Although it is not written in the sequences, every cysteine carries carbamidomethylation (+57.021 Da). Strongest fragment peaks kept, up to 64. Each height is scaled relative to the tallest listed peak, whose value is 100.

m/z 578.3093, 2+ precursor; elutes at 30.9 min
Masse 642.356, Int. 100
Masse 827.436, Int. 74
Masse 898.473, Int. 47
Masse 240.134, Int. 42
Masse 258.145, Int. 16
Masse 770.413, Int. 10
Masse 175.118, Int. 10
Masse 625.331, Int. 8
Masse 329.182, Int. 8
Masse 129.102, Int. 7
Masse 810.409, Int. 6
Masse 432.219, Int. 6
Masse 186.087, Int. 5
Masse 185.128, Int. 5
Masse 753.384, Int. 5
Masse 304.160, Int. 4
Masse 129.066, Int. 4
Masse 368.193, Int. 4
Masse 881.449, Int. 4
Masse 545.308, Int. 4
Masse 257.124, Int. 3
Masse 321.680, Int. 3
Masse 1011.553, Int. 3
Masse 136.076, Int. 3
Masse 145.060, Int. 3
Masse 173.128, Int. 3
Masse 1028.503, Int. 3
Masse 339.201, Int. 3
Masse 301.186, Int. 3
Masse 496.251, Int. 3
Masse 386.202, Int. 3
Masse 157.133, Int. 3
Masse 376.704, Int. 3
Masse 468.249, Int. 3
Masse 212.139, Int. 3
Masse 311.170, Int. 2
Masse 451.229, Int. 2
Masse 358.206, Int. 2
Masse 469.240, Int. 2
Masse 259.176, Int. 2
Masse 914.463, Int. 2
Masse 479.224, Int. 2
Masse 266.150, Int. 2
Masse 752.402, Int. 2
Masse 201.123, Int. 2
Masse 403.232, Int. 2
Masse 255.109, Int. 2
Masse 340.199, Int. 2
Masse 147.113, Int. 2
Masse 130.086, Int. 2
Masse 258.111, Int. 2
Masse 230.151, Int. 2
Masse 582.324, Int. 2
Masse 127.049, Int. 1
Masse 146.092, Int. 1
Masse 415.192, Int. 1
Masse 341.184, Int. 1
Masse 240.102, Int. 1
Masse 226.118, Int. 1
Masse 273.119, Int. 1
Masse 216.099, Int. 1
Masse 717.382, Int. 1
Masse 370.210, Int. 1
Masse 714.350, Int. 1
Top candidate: GSLAGQPLQER
Posterior probability: 99%
Runners-up: none in contention
Mods: none
Chemical formula: C48H82N16O17
Calculated monoisotopic mass: 1154.6044 Da
Intensity explained: 89%
Bond coverage: 9 of 10
Protein match: Apolipoprotein E (APOE, P02649)
Protein positions: 214-224
Measured neutral mass: 1154.604 Da
Peptide ends: one end was not made by the enzyme
What each peak is: 127.049 b2-H2O+, 129.066 int. AG, 145.060 b2+, 157.133 int. LA-CO, 173.128 int. SL-CO, 175.118 y1+, 185.128 int. LA, 186.087 int. GQ, 201.123 int. SL, 226.118 int. QP, 230.151 a3+, 240.134 b3-H2O+, 257.124 int. AGQ, 258.145 b3+, 301.186 a4+, 304.160 y2+, 311.170 b4-H2O+, 321.680 y5++, 329.182 b4+, 339.201 int. QPL, 358.206 a5+, 368.193 b5-H2O+, 370.210 int. LAGQ, 376.704 y6-H2O++, 386.202 b5+, 415.192 y3-NH3+, 432.219 y3+, 496.251 b6-H2O+, 545.308 y4+, 625.331 y5-NH3+, 642.356 y5+, 752.402 y6-H2O+, 753.384 y6-NH3+, 770.413 y6+, 810.409 y7-NH3+, 827.436 y7+, 881.449 y8-NH3+, 898.473 y8+, 1011.553 y9+

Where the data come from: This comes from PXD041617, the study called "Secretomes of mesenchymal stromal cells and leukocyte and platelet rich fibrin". Sampled organism(s): Homo sapiens. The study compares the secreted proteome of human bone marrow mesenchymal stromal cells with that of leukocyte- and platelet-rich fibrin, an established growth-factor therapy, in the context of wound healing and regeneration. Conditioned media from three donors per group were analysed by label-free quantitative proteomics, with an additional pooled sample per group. Experimental condition: material: L-PRF conditioned medium; extract: conditioned medium, 3 kDa ultrafiltration. Peptides were produced with trypsin as the protease. Precursors were fragmented using HCD; instrument: LTQ Orbitrap Elite.